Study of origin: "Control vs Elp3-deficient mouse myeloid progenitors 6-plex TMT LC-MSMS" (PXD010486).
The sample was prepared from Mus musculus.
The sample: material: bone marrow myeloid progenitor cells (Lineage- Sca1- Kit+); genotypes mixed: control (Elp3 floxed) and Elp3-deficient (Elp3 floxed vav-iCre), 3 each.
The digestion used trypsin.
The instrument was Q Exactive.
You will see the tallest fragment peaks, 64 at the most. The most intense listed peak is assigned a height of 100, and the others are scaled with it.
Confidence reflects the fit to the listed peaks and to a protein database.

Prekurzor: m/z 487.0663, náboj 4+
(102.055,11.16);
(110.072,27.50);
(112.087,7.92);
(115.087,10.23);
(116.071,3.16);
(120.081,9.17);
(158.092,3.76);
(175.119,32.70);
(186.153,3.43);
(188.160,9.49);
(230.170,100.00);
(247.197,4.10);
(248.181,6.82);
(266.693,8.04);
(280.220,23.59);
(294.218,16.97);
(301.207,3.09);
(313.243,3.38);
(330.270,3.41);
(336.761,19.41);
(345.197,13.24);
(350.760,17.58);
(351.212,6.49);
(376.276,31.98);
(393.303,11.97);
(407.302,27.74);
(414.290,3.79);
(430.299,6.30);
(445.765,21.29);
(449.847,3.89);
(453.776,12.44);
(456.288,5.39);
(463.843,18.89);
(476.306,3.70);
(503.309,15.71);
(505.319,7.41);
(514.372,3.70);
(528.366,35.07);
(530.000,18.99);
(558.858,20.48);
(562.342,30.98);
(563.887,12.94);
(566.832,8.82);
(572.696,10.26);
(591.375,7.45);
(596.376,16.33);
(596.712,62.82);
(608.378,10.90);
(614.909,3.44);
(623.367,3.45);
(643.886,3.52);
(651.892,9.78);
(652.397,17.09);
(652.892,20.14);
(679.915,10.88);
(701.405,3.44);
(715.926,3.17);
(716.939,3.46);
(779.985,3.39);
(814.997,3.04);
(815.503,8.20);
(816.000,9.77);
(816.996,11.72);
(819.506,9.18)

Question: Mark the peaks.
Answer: imm(E) = 102.055; imm(R-NH3) = 112.087; cleaved tag = 230.170; b1++ = 294.218; b2++ = 350.760; y4-NH3++ = 351.212; y1 = 376.276; b3++ = 407.302; y6++ = 445.765; b4++ = 463.843; y2 = 505.319; b5++ = 528.366; y3 = 562.342; b6++ = 563.887; y8++ = 566.832; y9++ = 623.367; y10++ = 679.915

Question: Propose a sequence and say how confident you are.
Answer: (+229.16)-K(+229.16)LLLEATRGEK(+229.16)
Confidence: 99%

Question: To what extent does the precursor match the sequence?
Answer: The calculated m/z equals 487.0658; accordingly, the error equals +1.1 ppm.

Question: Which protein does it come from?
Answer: RNA-binding protein 28 (Rbm28, Q8CGC6), residues 495 to 505.